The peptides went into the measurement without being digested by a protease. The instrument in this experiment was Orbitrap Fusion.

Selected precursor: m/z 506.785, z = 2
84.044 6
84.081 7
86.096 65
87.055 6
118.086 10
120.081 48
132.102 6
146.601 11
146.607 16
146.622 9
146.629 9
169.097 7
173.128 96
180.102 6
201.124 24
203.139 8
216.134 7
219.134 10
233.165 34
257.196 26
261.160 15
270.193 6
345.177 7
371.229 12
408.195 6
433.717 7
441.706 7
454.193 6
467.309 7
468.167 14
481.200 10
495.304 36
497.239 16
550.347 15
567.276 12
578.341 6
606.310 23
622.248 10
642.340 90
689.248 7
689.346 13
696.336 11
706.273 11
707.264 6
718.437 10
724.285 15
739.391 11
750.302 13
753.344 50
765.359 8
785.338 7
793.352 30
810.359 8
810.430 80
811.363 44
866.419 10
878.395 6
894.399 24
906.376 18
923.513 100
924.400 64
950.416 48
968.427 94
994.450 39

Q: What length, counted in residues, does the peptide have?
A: 10 residues.

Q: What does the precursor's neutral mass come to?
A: That works out to 1011.555 Da: (m/z − 1.00728) × 2.

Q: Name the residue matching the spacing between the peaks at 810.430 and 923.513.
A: Observed 113.083, residue mass 113.084, matched to leucine or isoleucine (L/I).

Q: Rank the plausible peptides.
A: RLPGAM[Oxidation]PALA
Assignment confidence: very high

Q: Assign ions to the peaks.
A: 86.10 = immonium L/I, 203.14 = y2, 270.19 = b2, 371.23 = y4, 467.31 = a5, 495.30 = b5, 578.34 = b6-CH4SO, 642.34 = b6, 739.39 = b7, 810.43 = b8, 923.51 = b9

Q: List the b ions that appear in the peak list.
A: b2, b5, b6, b7, b8 and b9.